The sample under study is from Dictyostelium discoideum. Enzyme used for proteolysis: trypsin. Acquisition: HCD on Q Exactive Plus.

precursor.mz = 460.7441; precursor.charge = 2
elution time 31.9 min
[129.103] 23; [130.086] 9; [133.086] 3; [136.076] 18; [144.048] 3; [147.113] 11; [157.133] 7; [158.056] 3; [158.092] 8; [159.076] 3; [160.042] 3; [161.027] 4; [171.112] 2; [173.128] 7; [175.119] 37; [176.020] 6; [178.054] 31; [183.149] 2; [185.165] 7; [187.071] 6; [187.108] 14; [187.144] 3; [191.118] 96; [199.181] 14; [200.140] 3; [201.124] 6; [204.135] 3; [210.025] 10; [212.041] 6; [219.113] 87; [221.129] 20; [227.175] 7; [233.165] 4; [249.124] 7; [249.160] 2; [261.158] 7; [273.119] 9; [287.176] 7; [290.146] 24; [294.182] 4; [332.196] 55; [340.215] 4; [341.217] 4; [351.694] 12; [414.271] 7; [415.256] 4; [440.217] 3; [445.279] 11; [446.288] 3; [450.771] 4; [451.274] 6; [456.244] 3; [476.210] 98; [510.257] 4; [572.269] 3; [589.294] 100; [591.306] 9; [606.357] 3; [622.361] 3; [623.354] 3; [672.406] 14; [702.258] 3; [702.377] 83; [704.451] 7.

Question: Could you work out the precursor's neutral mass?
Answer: Mass (neutral) 919.474 Da, computed as (m/z − 1.00728) × 2.

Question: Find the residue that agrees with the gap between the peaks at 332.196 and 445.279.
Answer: Gap: 113.083 | Match: leucine or isoleucine (L/I) | Residue mass: 113.084

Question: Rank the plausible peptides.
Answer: {"AFLLGEDR": "99%"}

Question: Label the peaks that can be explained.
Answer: 158.09 y1-NH3, 159.08 int. GE-CO, 171.11 int. LG, 175.12 y1, 187.07 int. GE, 191.12 a2, 199.18 int. LL-CO, 219.11 b2, 227.18 int. LL, 233.17 int. FL-CO, 261.16 int. FL, 273.12 y2-NH3, 290.15 y2, 332.20 b3, 351.69 y6^2, 445.28 b4, 476.21 y4, 572.27 y5-NH3, 589.29 y5, 702.38 y6

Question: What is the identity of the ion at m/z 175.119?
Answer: You are looking at y1 at m/z 175.119, which corresponds to the last residue (R), charge 1+.

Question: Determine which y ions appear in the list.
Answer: y1, y2, y4, y5 and y6.

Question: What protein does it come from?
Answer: Thioredoxin domain-containing protein (prdx5, Q54N76), residues 129 to 136.

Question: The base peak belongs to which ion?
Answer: The peak at m/z 589.294 is assigned to y5, which represents the last 5 residues (LGEDR), charge 1+.